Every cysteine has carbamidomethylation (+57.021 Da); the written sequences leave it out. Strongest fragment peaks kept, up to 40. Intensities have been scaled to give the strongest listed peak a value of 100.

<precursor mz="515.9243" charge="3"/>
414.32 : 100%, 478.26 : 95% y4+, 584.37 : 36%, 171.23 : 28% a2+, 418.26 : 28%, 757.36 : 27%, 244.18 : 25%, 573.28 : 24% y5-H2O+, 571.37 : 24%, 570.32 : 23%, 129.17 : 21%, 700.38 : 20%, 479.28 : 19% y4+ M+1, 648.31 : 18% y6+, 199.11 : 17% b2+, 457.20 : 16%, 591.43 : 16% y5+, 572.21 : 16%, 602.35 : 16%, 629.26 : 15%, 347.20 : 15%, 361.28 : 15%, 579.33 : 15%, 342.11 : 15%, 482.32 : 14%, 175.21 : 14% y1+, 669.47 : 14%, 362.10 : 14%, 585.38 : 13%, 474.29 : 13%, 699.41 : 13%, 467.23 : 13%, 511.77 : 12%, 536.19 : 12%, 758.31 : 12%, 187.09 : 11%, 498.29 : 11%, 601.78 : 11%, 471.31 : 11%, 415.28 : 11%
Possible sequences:
#1 VVKPEDDDGLGM[+15.9949]VR (90%)
Formula: C64H108N18O24S
Theoretical neutral mass: 1544.7505 Da
Error: +0.4 ppm
Share of listed intensity explained: 27%
Backbone bonds with an ion: 5 of 13
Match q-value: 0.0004
Protein match: Protein translocase subunit SecA (secA, Q10VW7)
Location: 522-535

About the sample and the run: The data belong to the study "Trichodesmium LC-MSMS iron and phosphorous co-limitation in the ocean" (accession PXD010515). Origin (species): Trichodesmium erythraeum IMS101. Conditions of this sample: strain: IMS101. Enzyme: trypsin. The instrument was Orbitrap Fusion. Low-resolution MS/MS; allow 0.5 m/z on fragment masses.